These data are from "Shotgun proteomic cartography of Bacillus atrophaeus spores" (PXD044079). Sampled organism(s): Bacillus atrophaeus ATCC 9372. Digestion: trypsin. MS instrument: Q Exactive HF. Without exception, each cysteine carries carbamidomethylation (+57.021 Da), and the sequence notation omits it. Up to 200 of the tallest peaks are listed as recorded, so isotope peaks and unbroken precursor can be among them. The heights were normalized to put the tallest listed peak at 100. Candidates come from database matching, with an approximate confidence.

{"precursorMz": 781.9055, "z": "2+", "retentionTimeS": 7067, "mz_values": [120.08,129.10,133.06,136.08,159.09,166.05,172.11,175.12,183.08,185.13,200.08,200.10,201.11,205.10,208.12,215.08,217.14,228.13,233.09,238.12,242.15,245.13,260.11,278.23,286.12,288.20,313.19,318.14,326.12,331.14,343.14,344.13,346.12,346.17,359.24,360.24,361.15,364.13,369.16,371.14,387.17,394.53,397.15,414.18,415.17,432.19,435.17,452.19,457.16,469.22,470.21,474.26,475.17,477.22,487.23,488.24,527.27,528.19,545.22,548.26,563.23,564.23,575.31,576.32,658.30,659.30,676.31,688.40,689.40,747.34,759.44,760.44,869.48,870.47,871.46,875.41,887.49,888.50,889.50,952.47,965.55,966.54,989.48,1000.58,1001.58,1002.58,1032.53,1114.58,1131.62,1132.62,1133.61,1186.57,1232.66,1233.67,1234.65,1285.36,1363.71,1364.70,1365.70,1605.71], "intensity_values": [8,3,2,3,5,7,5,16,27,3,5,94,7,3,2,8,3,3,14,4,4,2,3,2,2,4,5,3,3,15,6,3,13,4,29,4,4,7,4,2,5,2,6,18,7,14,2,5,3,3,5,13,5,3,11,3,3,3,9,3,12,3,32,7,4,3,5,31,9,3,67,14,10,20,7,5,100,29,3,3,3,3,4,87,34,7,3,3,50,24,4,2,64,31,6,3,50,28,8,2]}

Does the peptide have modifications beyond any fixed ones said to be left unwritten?
None.

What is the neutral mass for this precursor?
1561.796 Da, the result of (m/z minus 1.00728) times 2.

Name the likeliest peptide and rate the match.
AQMTMIQAITDALR
Posterior probability: 0.99

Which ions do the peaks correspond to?
172.11: a2; 175.12: y1; 183.08: b2-NH3; 185.13: AI internal; 200.10: b2; 201.11: b2 M+1; 205.10: MT-CO internal; 215.08: MT-H2O internal; 217.14: MI-CO internal; 233.09: MT internal; 242.15: IQ internal; 245.13: MI internal; 260.11: QM internal; 288.20: y2; 313.19: IQA internal; 331.14: b3; 343.14: QMT-H2O internal; 346.12: MTM-H2O internal; 359.24: y3; 360.24: y3 M+1; 361.15: QMT internal; 364.13: MTM internal; 414.18: b4-H2O; 432.19: b4; 474.26: y4; 477.22: MTMI internal; 545.22: b5-H2O; 563.23: b5; 564.23: b5 M+1; 575.31: y5; 576.32: y5 M+1; 658.30: b6-H2O; 659.30: b6-H2O M+1; 676.31: b6; 688.40: y6; 689.40: y6 M+1; 759.44: y7; 760.44: y7 M+1; 869.48: y8-H2O; 870.47: y8-NH3; 875.41: b8; 887.49: y8; 888.50: y8 M+1; 889.50: y8 M+2; 1000.58: y9; 1001.58: y9 M+1; 1002.58: y9 M+2; 1114.58: y10-NH3; 1131.62: y10; 1132.62: y10 M+1; 1232.66: y11; 1233.67: y11 M+1; 1363.71: y12; 1364.70: y12 M+1; 1365.70: y12 M+2

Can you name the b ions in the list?
b2, b3, b4, b5, b6 and b8.

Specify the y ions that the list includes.
y1, y2, y3, y4, y5, y6, y7, y8, y9, y10, y11 and y12.

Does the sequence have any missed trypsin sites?
No site was missed.